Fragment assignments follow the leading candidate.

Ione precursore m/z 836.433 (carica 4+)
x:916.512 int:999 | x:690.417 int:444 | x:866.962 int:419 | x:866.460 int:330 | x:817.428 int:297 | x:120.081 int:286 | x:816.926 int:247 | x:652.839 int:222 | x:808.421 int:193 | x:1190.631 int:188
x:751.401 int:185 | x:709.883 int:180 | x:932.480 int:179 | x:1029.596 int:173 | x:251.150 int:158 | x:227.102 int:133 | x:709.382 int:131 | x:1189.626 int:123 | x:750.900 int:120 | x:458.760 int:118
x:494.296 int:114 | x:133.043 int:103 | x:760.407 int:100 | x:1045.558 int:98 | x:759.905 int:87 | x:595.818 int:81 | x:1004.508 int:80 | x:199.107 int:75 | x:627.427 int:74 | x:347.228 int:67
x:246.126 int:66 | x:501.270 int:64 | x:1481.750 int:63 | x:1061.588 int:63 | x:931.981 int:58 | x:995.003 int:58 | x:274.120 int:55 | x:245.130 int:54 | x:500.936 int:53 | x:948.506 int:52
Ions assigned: 347.228 = y3, 494.296 = y4, 690.417 = y6, 916.512 = y8, 458.760 = y8++, 1029.596 = y9, 1189.626 = y10, 251.150 = b2, 948.506 = b8, 1061.588 = b9, 1190.631 = b10, 595.818 = b10++, 652.839 = b11++, 709.382 = b12++, 759.905 = b13++, 816.926 = b14++, 866.460 = b15++, 931.981 = b16++, 750.900 = b13-H2O++, 808.421 = b14-NH3++, 995.003 = b18-H2O++, 199.107 = int. PE-CO, 227.102 = int. PE, 246.126 = int. C(+57.02)L-CO, 274.120 = int. C(+57.02)L, 120.081 = imm. F, 133.043 = imm. C(cam), 709.883 = b12++ isotope, 751.401 = b13-H2O++ isotope, 760.407 = b13++ isotope, 817.428 = b14++ isotope, 866.962 = b15++ isotope
Potential peptides: {"LHQVFHSVLENLTNVMSGFC(+57.02)LPEPVFSIK": 0.99}
Formula: C153H236N38O42S2; Intensity explained: 90%; Backbone bonds with an ion: 16 of 28; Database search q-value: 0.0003; Protein's organism: Homo sapiens; Observed mass: 3341.703 Da; Order taken from the database: L1-H2, Q3-V8, S17-F19, P22-E23, P24-V25, S27-K29

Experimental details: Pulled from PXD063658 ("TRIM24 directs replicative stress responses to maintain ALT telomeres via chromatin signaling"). Sampled organism(s): Homo sapiens. Conditions of this sample: material: cells; extract: streptavidin pull-down of biotinylated proteins. The peptides come from proteins digested with trypsin. MS/MS on Orbitrap Fusion Lumos, fragmentation by HCD.